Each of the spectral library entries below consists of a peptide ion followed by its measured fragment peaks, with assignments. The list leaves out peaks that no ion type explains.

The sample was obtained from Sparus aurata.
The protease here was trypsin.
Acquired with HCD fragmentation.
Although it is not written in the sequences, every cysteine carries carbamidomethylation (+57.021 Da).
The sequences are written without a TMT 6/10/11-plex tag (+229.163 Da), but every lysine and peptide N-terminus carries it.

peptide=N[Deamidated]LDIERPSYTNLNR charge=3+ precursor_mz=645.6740
102.054 [16] = immonium E
112.087 [38] = immonium R-NH3
136.075 [34] = immonium Y
158.092 [18] = y1-NH3
175.118 [100] = y1
201.123 [32] = internal LD-CO
229.116 [9] = internal LD
230.170 [75] = intact tag
272.135 [21] = y2-NH3
289.161 [9] = y2
345.197 [74] = b1
458.277 [17] = b2
516.288 [10] = y4
573.307 [92] = b3
617.337 [17] = y5
681.857 [11] = y11 2+
682.359 [14] = y11 2+ isotope
686.390 [18] = b4
780.400 [9] = y6
815.427 [9] = b5
867.434 [16] = y7
964.481 [46] = y8
Estimated probability: 0.99